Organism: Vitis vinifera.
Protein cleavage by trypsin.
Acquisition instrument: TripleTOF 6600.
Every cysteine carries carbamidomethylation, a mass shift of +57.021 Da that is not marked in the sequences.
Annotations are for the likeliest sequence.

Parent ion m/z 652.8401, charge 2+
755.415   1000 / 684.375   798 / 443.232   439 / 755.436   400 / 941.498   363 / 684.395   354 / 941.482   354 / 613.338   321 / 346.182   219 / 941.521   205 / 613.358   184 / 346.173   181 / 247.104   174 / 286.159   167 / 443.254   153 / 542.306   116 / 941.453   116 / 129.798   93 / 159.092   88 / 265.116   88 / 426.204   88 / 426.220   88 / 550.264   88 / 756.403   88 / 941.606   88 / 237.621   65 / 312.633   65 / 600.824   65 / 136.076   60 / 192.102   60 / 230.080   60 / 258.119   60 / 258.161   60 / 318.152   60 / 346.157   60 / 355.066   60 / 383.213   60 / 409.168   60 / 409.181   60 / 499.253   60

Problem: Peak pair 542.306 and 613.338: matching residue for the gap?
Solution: The observed gap, 71.032, agrees with the residue mass of alanine (A), 71.037.

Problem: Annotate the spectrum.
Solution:
mz,ion
346.182,y4
443.232,y5 +P
542.306,y6 +V
613.338,y7 +A
684.375,y8 +A
755.415,y9 +A
941.498,y10 +W
265.116,b2 +YT
550.264,b4 +VW
426.204,y5-NH3
247.104,b2-H2O
346.173,b3-H2O
941.482,b9-H2O
258.119,int WA
258.161,int VW-CO
286.159,int VW
136.076,imm. Y
159.092,imm. W

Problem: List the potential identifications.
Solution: YTVWAAAVPGGGR
Probability correct: 99%
Also possible: none close

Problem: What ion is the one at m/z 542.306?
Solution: The signal at m/z 542.306 corresponds to y6, namely the last 6 residues (VPGGGR), charge 1+.

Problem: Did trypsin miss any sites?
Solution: Zero missed sites.

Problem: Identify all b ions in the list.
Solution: b2 and b4.